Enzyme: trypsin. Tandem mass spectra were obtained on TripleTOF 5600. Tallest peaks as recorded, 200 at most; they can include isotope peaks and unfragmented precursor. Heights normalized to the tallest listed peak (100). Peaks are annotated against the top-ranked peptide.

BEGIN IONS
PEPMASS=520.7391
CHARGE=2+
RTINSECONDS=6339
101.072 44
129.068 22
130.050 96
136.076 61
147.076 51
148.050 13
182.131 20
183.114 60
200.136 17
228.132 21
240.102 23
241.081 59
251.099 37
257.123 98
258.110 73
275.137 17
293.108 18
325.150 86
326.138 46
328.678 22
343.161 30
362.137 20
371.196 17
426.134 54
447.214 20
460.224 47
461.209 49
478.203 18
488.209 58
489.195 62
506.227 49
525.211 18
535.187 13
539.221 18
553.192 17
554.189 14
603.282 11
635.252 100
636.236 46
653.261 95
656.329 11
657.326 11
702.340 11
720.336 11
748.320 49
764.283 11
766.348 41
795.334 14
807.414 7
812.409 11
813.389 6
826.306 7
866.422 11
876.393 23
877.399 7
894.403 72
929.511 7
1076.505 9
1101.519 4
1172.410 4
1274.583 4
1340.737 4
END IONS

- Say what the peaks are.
  147.08 → y1
275.14 → y2
228.13 → b2
343.16 → b3
506.23 → b4
653.26 → b5
766.35 → b6
894.40 → b7
129.07 → y1-18
130.05 → y1-17
257.12 → y2-18
258.11 → y2-17
371.20 → y3-17
795.33 → y6-18
325.15 → b3-18
326.14 → b3-17
488.21 → b4-18
489.20 → b4-17
635.25 → b5-18
636.24 → b5-17
748.32 → b6-18
876.39 → b7-18
101.07 → a1
200.14 → a2
426.13 → internal-DYM[+15.9949]
539.22 → internal-DYM[+15.9949]I
136.08 → Y immonium
877.40 → b7-18 13C

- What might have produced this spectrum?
  QVDYM[+15.9949]IQQ
Confidence in the match: 0.99

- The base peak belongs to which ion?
  mz=635.252; ion=b5-18; description=the first 5 residues (QVDYM), charge 1+ after loss of water

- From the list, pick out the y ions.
  y1 and y2.